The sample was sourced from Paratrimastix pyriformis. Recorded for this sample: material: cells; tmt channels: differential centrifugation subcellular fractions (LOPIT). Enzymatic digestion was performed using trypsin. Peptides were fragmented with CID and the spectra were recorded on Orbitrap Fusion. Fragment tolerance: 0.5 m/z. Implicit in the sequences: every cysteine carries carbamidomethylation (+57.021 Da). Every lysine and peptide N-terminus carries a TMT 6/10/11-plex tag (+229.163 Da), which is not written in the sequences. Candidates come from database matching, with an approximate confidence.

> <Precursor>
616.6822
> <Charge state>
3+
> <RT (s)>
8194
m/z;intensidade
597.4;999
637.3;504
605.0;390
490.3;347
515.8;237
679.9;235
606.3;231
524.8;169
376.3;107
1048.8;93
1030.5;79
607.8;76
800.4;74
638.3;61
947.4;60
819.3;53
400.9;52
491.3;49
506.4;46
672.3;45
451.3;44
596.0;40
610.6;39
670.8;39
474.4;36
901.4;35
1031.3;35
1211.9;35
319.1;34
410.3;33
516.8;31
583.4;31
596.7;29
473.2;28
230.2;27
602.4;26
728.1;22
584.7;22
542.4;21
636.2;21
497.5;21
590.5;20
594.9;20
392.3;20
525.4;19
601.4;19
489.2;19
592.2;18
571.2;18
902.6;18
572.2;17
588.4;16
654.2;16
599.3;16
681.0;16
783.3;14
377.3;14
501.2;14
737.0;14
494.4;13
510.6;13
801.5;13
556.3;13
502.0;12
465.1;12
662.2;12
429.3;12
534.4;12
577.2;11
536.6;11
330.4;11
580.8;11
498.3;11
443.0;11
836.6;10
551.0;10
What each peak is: y1 at 376.3; y1 isotope at 377.3; b5^2 at 410.3; y5^2 at 451.3; y2-17 at 473.2; b6^2 at 474.4; y2 at 490.3; y2 isotope at 491.3; y6^2 or b7-18^2 at 515.8; b7^2 at 524.8; b8-18^2 at 597.4; b8^2 at 606.3; y3 at 637.3; y3 isotope at 638.3; b4 at 672.3; b9^2 at 679.9; y4 at 800.4; y4 isotope at 801.5; b5 at 819.3; y5 at 901.4; b6 at 947.4; b7-18 at 1030.5; b7-18 isotope at 1031.3; b7 at 1048.8
Putative peptide: LVETFQTYFNK (prob. 99%)
Mods: only the fixed ones
Molecular formula: C82[13C]8H136N16[15N]2O23
Calculated monoisotopic mass: 1847.0235 Da
Precursor mass error: +0.7 ppm
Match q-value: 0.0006
Protein match: Adaptor protein complex 1 (AP-1) (PAPYR_3422, A0ABQ8UMI6)
Protein's organism: Paratrimastix pyriformis
Observed mass: 1847.025 Da
Order taken from the database: L1-T4